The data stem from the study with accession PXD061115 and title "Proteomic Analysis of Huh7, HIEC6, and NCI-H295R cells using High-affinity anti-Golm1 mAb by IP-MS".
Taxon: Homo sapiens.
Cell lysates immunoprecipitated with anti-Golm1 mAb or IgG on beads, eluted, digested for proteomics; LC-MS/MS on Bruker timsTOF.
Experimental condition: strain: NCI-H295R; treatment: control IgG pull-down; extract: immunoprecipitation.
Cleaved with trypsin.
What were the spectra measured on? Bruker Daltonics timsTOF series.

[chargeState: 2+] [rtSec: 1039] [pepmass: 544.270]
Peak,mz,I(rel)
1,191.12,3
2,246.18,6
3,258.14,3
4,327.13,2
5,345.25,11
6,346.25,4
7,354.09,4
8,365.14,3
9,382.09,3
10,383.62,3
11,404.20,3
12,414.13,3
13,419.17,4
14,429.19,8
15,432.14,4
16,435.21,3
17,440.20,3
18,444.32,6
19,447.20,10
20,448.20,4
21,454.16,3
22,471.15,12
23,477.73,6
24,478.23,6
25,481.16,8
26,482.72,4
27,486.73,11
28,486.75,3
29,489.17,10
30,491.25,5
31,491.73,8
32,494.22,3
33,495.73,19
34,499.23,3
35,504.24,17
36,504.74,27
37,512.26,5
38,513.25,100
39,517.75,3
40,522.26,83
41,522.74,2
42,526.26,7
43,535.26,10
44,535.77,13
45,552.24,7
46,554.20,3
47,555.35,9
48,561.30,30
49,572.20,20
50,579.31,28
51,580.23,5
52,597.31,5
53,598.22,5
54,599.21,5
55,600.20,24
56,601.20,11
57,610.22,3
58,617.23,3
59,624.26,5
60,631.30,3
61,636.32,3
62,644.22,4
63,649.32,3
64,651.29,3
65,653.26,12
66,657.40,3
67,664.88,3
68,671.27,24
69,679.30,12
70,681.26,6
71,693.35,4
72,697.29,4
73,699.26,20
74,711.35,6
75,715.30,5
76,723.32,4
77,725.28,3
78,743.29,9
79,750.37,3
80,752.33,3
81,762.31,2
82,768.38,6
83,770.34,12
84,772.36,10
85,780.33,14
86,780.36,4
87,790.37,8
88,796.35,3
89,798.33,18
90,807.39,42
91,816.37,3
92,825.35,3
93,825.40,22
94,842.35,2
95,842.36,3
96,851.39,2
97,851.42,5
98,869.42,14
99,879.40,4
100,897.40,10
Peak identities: y2 at 246.18 | y3 at 345.25 | y4 at 444.32 | y5 at 597.31 | y9 at 869.42 | y9++ at 435.21 | b7 at 644.22 | b8 at 743.29 | b9 at 842.36 | y5-H2O at 579.31 | y9-H2O at 851.42 | b8-H2O at 725.28 | a2 at 191.12 | precursor-H2O++ at 535.26 | precursor-H2O++ 13C at 535.77
Peptide: AFGGGTEVVVK plus an aluminium ion in place of three protons (+23.958 Da), site not determined
Chance of being right: 0.40
Precursor neutral mass: 1086.525 Da